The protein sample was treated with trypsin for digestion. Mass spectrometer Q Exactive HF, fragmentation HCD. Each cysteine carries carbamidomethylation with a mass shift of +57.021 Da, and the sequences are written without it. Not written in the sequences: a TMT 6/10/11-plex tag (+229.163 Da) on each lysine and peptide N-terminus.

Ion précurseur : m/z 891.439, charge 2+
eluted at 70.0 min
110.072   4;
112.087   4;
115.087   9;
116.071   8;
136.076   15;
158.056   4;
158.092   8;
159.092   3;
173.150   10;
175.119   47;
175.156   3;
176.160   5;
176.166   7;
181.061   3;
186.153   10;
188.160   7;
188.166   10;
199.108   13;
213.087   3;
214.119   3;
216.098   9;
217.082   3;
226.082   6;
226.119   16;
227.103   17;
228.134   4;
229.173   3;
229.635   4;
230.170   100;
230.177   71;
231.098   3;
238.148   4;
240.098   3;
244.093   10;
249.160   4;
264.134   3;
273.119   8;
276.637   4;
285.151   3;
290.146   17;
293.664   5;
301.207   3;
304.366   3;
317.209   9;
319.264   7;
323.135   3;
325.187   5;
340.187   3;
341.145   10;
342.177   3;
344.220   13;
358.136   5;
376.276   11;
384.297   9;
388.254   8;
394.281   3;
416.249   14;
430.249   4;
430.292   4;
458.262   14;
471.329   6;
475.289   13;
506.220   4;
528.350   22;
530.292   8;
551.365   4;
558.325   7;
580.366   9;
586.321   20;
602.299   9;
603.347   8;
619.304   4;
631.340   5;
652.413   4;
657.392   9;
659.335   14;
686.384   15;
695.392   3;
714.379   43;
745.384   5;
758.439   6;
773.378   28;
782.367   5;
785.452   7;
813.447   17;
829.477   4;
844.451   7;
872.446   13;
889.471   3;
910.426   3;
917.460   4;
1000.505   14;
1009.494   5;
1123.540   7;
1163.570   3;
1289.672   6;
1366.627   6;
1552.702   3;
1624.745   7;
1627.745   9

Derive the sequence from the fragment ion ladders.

Precursor (2+) at m/z 891.439: neutral mass 1780.863 Da.

y ladder from the C-terminus, baseline water + proton = 19.018:
y1 175.119: +156.101 = R
y2 290.146: +115.027 = D
y4 506.220: +216.074 = perhaps D + T, or E + S (order unknown)
y5 619.304: +113.084 = L/I
y6 782.367: +163.063 = Y
y7 910.426: +128.059 = Q
y8 1009.494: +99.068 = V
y9 1123.540: +114.046 = N
y11 1366.627: +243.087 = perhaps D + Q, or E + N, or G + W (order unknown)
From the last y ion to the whole peptide (MH+): 415.24 = W with the terminal +229.16

Stepping through the b ions from the N-terminus, beginning from a proton (1.007):
b1 416.249: +415.242 = W with the terminal +229.16
b2 530.292: +114.043 = N
b3 659.335: +129.043 = E
b4 773.378: +114.043 = N
b5 872.446: +99.068 = V
b6 1000.505: +128.059 = Q
b7 1163.570: +163.065 = Y

The steps fix WNENVQYL[216.074 Da]DR, where a mass stands for residues that they leave open. Any L could be I.

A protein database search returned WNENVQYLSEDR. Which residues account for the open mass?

Gap 216.074 -> SE (216.075)
Whole peptide: calculated 1780.858 Da, measured 1780.863.

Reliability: 99%
Peak identities: 112.087 R-NH3 immonium; 136.076 Y immonium; 158.092 y1-NH3; 159.092 W immonium; 175.119 y1; 230.170 tag ion; 273.119 y2-NH3; 290.146 y2; 342.177 internal NVQ; 358.136 internal NEN; 388.254 a1; 416.249 b1; 506.220 y4; 530.292 b2; 619.304 y5; 631.340 a3; 659.335 b3; 745.384 a4; 773.378 b4; 782.367 y6; 844.451 a5; 872.446 b5; 910.426 y7; 1000.505 b6; 1009.494 y8; 1123.540 y9; 1163.570 b7; 1366.627 y11